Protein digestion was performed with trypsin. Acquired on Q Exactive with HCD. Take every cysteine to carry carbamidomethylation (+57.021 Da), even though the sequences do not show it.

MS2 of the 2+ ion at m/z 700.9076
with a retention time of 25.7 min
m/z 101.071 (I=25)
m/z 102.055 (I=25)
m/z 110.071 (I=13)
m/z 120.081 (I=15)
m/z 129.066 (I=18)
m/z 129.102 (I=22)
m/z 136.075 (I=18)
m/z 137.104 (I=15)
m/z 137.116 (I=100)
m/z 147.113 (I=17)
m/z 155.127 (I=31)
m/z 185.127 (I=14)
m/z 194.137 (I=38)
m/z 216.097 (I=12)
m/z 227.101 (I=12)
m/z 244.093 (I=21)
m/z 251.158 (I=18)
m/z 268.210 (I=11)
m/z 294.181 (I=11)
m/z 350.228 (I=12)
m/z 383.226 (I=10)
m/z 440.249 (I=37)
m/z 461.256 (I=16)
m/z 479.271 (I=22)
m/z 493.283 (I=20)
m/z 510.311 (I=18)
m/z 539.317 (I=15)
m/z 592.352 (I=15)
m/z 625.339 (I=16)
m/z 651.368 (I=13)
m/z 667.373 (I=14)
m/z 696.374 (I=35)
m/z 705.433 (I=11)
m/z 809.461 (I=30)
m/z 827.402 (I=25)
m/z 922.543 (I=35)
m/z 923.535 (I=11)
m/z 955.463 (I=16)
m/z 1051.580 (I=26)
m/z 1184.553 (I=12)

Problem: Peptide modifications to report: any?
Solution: Yes, modified as follows: a heavy SILAC label on K4 and a heavy SILAC label on K13.

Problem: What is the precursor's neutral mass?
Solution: 1399.801 Da [(m/z − 1.00728) × 2].

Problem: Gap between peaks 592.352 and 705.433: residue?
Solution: Subtraction gives 113.081, which matches the residue mass of leucine or isoleucine (L/I) (113.084).

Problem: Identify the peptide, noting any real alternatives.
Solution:
1) VGGK[+8.0142]ELLADQNLK[+8.0142] 99%

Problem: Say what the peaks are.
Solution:
137.116	y1-H2O
696.374	y6
922.543	y8
155.127	y1
809.461	y7
1051.580	y9
101.071	immonium Q
102.055	immonium E
479.271	b5
129.102	a2
493.283	y4-NH3
251.158	GGK[+8.0142] internal
510.311	y4
625.339	y5
461.256	b5-H2O
592.352	b6
651.368	y12++
350.228	b4
268.210	y2
705.433	b7